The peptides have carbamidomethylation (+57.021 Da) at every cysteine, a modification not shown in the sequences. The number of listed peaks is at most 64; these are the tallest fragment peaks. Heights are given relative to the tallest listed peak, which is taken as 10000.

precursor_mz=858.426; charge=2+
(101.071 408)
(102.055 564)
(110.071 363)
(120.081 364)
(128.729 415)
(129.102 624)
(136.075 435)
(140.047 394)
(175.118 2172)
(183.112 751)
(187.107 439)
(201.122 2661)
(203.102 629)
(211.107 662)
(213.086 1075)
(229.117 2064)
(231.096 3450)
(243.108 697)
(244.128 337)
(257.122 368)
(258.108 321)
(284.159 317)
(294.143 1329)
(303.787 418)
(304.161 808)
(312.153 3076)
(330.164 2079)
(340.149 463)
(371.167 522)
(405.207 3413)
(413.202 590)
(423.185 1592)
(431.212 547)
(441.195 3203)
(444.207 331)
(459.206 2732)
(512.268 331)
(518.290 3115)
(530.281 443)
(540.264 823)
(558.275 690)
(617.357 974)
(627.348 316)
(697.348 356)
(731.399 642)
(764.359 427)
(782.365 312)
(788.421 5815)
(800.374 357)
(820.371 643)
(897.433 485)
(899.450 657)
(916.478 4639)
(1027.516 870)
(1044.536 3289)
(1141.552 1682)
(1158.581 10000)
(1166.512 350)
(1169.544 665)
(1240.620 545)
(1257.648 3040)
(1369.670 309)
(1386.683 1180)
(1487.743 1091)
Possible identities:
  EVTEVNQQGNVLTER (99%)
Modifications: none
Molecular formula: C70H118N22O28
Theoretical neutral mass: 1714.8486 Da
Bonds covered: 13 of 14
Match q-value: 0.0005
Protein match: Nesprin-1-like (LOC116308019, A0A6P8J3K3)
Location: 11791-11805
Neutral mass: 1714.837 Da
Residues the ladder does not order: E1-V2
Fragment annotation: 1158.58 is y_10, 788.42 is y_7, 916.48 is y_8, 231.10 is int(TE), 405.21 is y_3, 1044.54 is y_9, 441.20 is b_4-H2O, 518.29 is y_4, 312.15 is b_3-H2O, 1257.65 is y_11, 459.21 is b_4, 201.12 is a_2, 175.12 is y_1, 330.16 is b_3, 229.12 is b_2, 1141.55 is y_10-NH3, 1386.68 is y_12, 1487.74 is y_13, 213.09 is int(TE-H2O), 617.36 is y_5, 1027.52 is y_9-NH3, 540.26 is b_5-H2O, 304.16 is y_2, 243.11 is int(NQ), 558.28 is b_5, 211.11 is b_2-H2O, 899.45 is y_8-NH3, 731.40 is y_6, 203.10 is int(TE-CO), 102.06 is a_1, 431.21 is a_4, 1240.62 is y_11-NH3, 371.17 is int(NQQ), 530.28 is a_5, 101.07 is imm(Q), 257.12 is int(QQ), 800.37 is b_7, 444.21 is int(TEVN), 782.37 is b_7-H2O, 1369.67 is y_12-NH3

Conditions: The biological material was derived from Actinia fragacea. The sample: extract: SDT buffer protein extract, trypsin digest. The protease used was trypsin. Instrument: Q Exactive HF, HCD.